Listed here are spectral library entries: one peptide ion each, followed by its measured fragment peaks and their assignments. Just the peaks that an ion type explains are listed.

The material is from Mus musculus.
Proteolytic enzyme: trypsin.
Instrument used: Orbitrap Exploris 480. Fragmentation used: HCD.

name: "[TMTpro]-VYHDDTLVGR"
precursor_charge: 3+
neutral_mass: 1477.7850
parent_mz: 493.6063
mz_values: [136.077, 158.094, 175.120, 197.130, 215.115, 215.141, 232.142, 253.095, 301.131, 305.216, 314.185, 331.211, 332.111, 352.709, 368.123, 376.290, 404.285, 410.223, 444.296, 445.197, 456.734, 467.737, 509.257, 518.262, 527.333, 539.356, 545.344, 567.351, 660.372, 757.391, 775.399, 912.459, 1075.523]
intensity_values: [435, 250, 581, 46, 111, 54, 170, 139, 104, 131, 103, 162, 89, 119, 51, 178, 759, 167, 190, 57, 208, 235, 116, 73, 48, 151, 546, 1000, 528, 109, 769, 184, 180]
label: ["imm Y", "y1-NH3", "y1", "int TL-H2O", "y2-NH3", "int TL", "y2", "int HD", "int YH", "whole tag", "y3-NH3", "y3", "int DDT", "b3^2+", "int HDD", "a1", "b1", "b4^2+", "y4", "int DDTL", "y8^2+", "b5^2+", "b6-H2O^2+", "b6^2+", "y5-H2O", "a2", "y5", "b2", "y6", "y7-H2O", "y7", "y8", "y9"]
Conf.: very strong, 99%

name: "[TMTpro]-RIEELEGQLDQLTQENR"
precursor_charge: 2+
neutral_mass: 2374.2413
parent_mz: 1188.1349
mz_values: [158.093, 175.120, 289.164, 305.216, 461.320, 647.314, 703.447, 744.409, 870.454, 871.434, 888.459, 945.575, 1003.488, 1074.622, 1301.654, 1487.816, 1672.818, 1673.834]
intensity_values: [151, 1000, 234, 507, 130, 152, 108, 130, 132, 106, 899, 109, 141, 233, 204, 565, 106, 158]
label: ["y1-NH3", "y1", "y2", "whole tag", "b1", "y5", "b3", "b10^2+", "y7-H2O", "y7-NH3", "y7", "b5", "y8", "b6", "y11", "b10", "y14", "y14 iso1"]
Conf.: very strong, 99%

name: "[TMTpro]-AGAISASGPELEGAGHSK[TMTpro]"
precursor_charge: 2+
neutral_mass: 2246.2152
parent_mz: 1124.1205
mz_values: [305.216, 348.259, 376.254, 433.276, 451.323, 476.318, 504.314, 538.356, 589.402, 617.398, 675.416, 686.420, 704.431, 732.437, 747.471, 757.456, 775.469, 803.474, 842.490, 844.491, 860.497, 862.501, 901.513, 919.521, 971.525, 989.542, 1102.626, 1115.117, 1115.618, 1145.615, 1258.707, 1328.720, 1385.743, 1387.750, 1444.768, 1454.760, 1472.779, 1515.804, 1543.817, 1572.824, 1612.831, 1630.844, 1709.883, 1743.926, 1871.988]
intensity_values: [278, 118, 564, 256, 369, 159, 1000, 668, 164, 783, 429, 138, 434, 636, 74, 175, 465, 178, 71, 88, 810, 408, 78, 275, 79, 348, 213, 195, 361, 169, 199, 383, 443, 254, 119, 89, 320, 158, 228, 108, 111, 411, 148, 146, 153]
label: ["whole tag", "a1", "b1", "b2", "y1", "a3", "b3", "y2", "a4", "b4", "y3", "b5-H2O", "b5", "y4", "a6", "b6-H2O", "b6", "y5", "y6-H2O", "b7-H2O", "y6", "b7", "b8-H2O", "b8", "y7-H2O", "y7", "y8", "precursor-H2O^2+", "precursor-NH3^2+", "b10", "b11", "y10", "y11", "b12", "b13", "y12-H2O", "y12", "b14", "y13", "b15", "y14-H2O", "y14", "b16", "y15", "y17"]
Conf.: very strong, 99%